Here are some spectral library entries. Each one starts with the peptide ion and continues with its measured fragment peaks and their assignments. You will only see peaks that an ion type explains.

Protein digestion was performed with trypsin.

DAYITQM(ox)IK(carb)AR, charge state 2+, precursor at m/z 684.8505
productMz=136.076; intensity=100; ann=imm Y,
productMz=158.093; intensity=5; ann=y1-NH3,
productMz=159.077; intensity=7; ann=a2,
productMz=175.119; intensity=29; ann=y1,
productMz=187.071; intensity=10; ann=b2,
productMz=246.156; intensity=6; ann=y2,
productMz=350.135; intensity=24; ann=b3,
productMz=417.258; intensity=3; ann=y3,
productMz=530.339; intensity=5; ann=y4,
productMz=677.378; intensity=4; ann=y5,
productMz=741.442; intensity=6; ann=y6-CH4SO,
productMz=805.438; intensity=4; ann=y6,
productMz=842.484; intensity=19; ann=y7-CH4SO,
productMz=889.456; intensity=4; ann=y7-NH3,
productMz=906.483; intensity=10; ann=y7,
productMz=955.573; intensity=6; ann=y8-CH4SO
Chance of being right: 0.90